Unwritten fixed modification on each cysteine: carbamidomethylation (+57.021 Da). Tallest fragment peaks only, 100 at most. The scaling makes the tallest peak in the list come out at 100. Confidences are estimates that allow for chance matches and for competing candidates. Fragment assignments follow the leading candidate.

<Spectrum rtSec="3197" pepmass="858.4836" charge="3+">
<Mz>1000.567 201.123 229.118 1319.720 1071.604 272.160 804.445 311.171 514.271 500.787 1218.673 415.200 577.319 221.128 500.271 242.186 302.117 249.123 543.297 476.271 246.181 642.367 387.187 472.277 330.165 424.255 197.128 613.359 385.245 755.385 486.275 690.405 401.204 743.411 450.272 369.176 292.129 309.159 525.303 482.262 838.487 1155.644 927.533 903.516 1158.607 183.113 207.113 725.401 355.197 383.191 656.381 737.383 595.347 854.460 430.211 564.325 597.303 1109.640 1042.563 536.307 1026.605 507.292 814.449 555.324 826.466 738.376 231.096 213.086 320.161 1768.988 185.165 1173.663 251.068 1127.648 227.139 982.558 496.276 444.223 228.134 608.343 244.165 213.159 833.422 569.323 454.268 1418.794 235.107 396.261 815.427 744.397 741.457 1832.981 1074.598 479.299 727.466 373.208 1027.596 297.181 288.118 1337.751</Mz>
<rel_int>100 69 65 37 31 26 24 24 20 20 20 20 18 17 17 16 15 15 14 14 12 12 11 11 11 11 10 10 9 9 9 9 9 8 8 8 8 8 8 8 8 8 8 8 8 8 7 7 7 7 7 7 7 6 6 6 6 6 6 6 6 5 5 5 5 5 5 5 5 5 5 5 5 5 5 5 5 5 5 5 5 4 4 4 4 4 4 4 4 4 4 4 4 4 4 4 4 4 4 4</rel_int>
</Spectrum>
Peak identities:
y2: 246.181
y4: 476.271
y5: 577.319
y6: 690.405
y7: 804.445
y8: 903.516
y9: 1000.567
y9²⁺: 500.787
y10: 1071.604
y10²⁺: 536.307
y11: 1218.673
y12: 1319.720
y13: 1418.794
y17: 1832.981
b2: 229.118
b3: 330.165
b4: 387.187
b5: 500.271
b6: 613.359
b7: 741.457
b10: 1042.563
b11: 1155.644
y9-H2O: 982.558
y17-CH4SO: 1768.988
b4-H2O: 369.176
b5-H2O: 482.262
b6-H2O: 595.347
b11-H2O²⁺: 569.323
b13-H2O: 1337.751
b14-NH3²⁺: 743.411
a2: 201.123
a5: 472.277
a11: 1127.648
int(LV-CO): 185.165
int(PV): 197.128
int(ET-H2O): 213.086
int(LV): 213.159
int(TF-CO): 221.128
int(NL): 228.134
int(ET): 231.096
int(LK): 242.186
int(TF): 249.123
int(TGI): 272.160
int(ETG): 288.118
int(PGM[Oxidation]): 302.117
int(PVN): 311.171
int(TFA): 320.161
int(TGIL): 385.245
int(LKPG): 396.261
int(ETGI): 401.204
int(PGM[Oxidation]L): 415.200
int(PVNL): 424.255
int(KPGM[Oxidation]): 430.211
int(PGM[Oxidation]LV): 514.271
int(PVNLT): 525.303
Candidates, best first:
- VETGILKPGM[Oxidation]LVTFAPVNLTTEVK [0.90]
- VETGILKP[Oxidation]GMLVTFAPVNLTTEVK [0.10]
These differ only in where the modification sits.
PTMs: oxidation on M10 | Formula: C117H197N27O35S | Theoretical neutral mass: 2572.4186 Da | Error: +4.0 ppm | Bonds covered: 18 of 23 | Measured neutral mass: 2572.429 Da | Order not fixed by the main ion series: V1-E2, P8-M10, T21-E22, V23-K24

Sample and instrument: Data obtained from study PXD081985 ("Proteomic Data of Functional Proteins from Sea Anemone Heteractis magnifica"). Proteins were cut into peptides with trypsin. Mass spectrometer: Q Exactive. Fragmentation method: HCD.